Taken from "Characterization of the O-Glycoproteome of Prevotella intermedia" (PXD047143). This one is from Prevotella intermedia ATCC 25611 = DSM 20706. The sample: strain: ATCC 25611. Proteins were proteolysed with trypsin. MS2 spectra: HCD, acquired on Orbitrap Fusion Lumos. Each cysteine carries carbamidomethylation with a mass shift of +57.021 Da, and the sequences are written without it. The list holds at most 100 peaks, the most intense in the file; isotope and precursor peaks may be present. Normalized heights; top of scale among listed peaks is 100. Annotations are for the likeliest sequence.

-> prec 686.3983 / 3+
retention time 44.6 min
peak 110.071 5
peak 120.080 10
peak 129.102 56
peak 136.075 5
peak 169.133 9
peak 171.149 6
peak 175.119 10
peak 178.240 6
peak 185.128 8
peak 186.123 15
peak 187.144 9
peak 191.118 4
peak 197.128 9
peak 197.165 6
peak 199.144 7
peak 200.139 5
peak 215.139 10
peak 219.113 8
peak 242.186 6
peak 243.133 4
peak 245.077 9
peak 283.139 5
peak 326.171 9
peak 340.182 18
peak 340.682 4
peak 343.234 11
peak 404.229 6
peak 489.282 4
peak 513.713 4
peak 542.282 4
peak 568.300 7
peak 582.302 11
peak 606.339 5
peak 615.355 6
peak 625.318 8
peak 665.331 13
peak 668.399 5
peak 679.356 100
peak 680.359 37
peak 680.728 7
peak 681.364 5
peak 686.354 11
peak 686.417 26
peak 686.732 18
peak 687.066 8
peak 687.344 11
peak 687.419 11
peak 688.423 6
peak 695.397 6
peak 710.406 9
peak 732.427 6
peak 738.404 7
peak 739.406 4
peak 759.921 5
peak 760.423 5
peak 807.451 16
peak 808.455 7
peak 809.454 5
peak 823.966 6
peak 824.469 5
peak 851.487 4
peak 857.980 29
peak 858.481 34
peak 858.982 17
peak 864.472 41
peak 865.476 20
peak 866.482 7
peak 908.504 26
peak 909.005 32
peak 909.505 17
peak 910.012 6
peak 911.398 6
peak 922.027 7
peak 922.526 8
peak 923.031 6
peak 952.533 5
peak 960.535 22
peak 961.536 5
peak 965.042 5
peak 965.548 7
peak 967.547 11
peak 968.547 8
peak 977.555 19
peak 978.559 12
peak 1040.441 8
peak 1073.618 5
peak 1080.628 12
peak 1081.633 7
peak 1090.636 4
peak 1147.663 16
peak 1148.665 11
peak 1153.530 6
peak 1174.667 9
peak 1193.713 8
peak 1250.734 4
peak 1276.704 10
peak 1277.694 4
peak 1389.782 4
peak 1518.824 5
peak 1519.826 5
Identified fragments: y1 +R at 175.119, y4 +PFY at 582.302, y5 +P at 679.356, y5²⁺ at 340.182, y6 +K at 807.451, y6²⁺ at 404.229, y7 +G at 864.472, y8 +L at 977.555, y8²⁺ at 489.282, y9 +L at 1090.636, y10 +G at 1147.663, y11 +E at 1276.704, y12 +L at 1389.782, y12²⁺ at 695.397, y13 +E at 1518.824, y13²⁺ at 759.921, y15²⁺ +PV at 857.980, y16²⁺ +T at 908.504, y17²⁺ +I at 965.042, b2 +KI at 242.186, b3 +T at 343.234, b6 +PVE at 668.399, b9 +LEG at 967.547, b10 +L at 1080.628, b11 +L at 1193.713, b12 +G at 1250.734, y4-NH3²⁺ at 283.139, y8-NH3 at 960.535, y9-NH3 at 1073.618, prec-NH3³⁺ at 680.728, PV-CO internal at 169.133, GK internal at 186.123, IT-CO internal at 187.144, PV internal at 197.128, IT internal at 215.139, EL internal at 243.133, PVE internal at 326.171, PVELE internal at 568.300, PVELEG internal at 625.318, imm(F) at 120.080, imm(Y) at 136.075, y5²⁺+i at 340.682, y5+i at 680.359, y5+2i at 681.364, y13²⁺+i at 760.423, y6+i at 808.455, y6+2i at 809.454, y15²⁺+i at 858.481, y15²⁺+2i at 858.982, y7+i at 865.476, y7+2i at 866.482, y16²⁺+i at 909.005, y16²⁺+2i at 909.505, y16²⁺+3i at 910.012, y8-NH3+i at 961.536, y17²⁺+i at 965.548, b9+i at 968.547, y8+i at 978.559, b10+i at 1081.633, y10+i at 1148.665, y13+i at 1519.826
What it could be:
1. KITPVELEGLLGKPPFYR (confident)
Modifications: none | Monoisotopic mass: 2056.1721 Da | Mass error: +0.5 ppm | Intensity explained: 69% | Backbone bonds with an ion: 14 of 17 | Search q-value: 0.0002 | Source protein: Lon protease (lon, A0A2M8TTH5) | Protein positions: 596-613 | Precursor neutral mass: 2056.173 Da